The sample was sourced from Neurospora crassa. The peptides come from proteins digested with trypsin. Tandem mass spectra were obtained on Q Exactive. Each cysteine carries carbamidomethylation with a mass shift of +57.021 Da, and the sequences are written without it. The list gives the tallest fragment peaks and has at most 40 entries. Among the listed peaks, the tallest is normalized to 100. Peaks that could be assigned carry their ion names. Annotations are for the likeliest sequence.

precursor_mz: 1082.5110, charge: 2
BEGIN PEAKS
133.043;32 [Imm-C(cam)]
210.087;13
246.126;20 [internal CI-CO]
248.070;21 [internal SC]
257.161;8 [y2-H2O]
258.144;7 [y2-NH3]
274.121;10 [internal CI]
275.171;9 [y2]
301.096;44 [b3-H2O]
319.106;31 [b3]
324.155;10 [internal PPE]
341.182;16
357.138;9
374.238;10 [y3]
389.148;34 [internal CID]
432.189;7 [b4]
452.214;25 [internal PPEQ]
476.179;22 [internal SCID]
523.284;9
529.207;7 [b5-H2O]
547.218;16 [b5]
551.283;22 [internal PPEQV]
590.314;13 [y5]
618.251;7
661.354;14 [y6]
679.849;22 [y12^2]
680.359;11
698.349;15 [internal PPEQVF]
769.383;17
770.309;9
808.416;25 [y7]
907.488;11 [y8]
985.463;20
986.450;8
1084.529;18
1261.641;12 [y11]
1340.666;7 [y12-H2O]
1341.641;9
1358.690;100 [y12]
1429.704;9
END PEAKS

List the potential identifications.
ASCIDSTAPPEQVFASEVQK - 99%

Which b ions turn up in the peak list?
b3, b4 and b5.

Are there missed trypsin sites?
The peptide contains none.

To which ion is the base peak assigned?
Ion: y12. m/z: 1358.690. Corresponds to the last 12 residues (PPEQVFASEVQK), charge 1+.

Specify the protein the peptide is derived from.
rRNA 2'-O-methyltransferase fibrillarin (nop-1, Q9HE26), residues 268 to 287.